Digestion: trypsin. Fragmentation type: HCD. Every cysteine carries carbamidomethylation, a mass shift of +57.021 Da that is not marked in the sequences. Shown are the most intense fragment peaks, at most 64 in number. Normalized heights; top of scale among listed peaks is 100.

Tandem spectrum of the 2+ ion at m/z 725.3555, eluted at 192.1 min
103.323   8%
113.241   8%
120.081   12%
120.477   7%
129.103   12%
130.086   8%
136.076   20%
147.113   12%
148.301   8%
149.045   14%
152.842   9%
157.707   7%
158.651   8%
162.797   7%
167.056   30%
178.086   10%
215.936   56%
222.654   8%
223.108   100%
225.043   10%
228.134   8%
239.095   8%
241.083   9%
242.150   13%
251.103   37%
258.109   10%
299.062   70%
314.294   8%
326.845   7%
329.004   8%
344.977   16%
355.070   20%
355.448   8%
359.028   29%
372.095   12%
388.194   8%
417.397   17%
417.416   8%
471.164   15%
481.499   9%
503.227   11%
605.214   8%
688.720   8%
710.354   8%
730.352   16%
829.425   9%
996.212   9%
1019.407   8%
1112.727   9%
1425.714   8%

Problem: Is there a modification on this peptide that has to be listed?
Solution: Yes. Modification(s): phosphorylation on Y9.

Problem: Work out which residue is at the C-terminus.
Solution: Lysine (K)

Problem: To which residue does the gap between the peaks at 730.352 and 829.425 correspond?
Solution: A gap of 99.073 fits valine (V), residue mass 99.068.

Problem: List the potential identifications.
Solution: SYIQEVVQY[Phospho]IK, probability 99%

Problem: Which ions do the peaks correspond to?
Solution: y1-H2O = 129.103, y1-NH3 = 130.086, immonium Y = 136.076, y1 = 147.113, a2 = 223.108, b2 = 251.103, internal-VQY[Phospho] = 471.164, y3 = 503.227, y5 = 730.352, y6 = 829.425

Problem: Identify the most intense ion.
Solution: The signal at m/z 223.108 corresponds to a2, namely the first 2 residues (SY), charge 1+, minus CO.

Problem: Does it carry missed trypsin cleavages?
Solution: No.